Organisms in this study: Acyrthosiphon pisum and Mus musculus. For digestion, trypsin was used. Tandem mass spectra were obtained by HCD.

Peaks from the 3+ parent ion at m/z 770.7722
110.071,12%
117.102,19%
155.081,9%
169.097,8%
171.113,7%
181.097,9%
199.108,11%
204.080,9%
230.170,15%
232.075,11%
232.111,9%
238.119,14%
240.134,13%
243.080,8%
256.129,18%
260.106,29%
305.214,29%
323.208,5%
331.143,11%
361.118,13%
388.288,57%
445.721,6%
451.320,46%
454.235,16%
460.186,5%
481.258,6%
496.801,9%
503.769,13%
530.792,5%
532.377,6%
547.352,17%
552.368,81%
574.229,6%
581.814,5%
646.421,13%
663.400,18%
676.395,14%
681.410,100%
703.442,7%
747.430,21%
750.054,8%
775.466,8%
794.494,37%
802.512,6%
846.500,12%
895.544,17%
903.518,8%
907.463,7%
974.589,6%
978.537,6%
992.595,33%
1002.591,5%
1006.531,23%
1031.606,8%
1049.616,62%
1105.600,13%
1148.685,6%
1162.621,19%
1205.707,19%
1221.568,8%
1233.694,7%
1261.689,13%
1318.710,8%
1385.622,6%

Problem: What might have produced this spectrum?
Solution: VC[Carbamidomethyl]AENK[TMTpro]VGVGPTIETK[TMTpro], probability 0.99

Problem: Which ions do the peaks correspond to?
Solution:
451.320  y1
552.368  y2
681.410  y3
794.494  y4
895.544  y5
992.595  y6
496.801  y6^2
1049.616  y7
1148.685  y8
1205.707  y9
260.106  b2
331.143  b3
460.186  b4
574.229  b5
1006.531  b6
503.769  b6^2
1105.600  b7
1162.621  b8
581.814  b8^2
1261.689  b9
1318.710  b10
663.400  y3-H2O
974.589  y6-H2O
1031.606  y7-H2O
232.111  a2
978.537  a6
1233.694  a9
155.081  internal GP
171.113  internal PT-CO
181.097  internal PT-H2O
199.108  internal PT
204.080  internal C[Carbamidomethyl]A-CO
232.075  internal C[Carbamidomethyl]A
238.119  internal GPT-H2O
256.129  internal GPT
361.118  internal C[Carbamidomethyl]AE
532.377  internal K[TMTpro]V
547.352  internal NK[TMTpro]
646.421  internal NK[TMTpro]V
676.395  internal ENK[TMTpro]
703.442  internal NK[TMTpro]VG
747.430  internal AENK[TMTpro]
775.466  internal ENK[TMTpro]V
305.214  cleaved tag

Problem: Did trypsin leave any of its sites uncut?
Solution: 1, located after K6.

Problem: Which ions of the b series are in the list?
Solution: b2, b3, b4, b5, b6, b7, b8, b9 and b10.

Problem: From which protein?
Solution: Titin (Ttn, A2ASS6, Mus musculus), residues 19863 to 19878.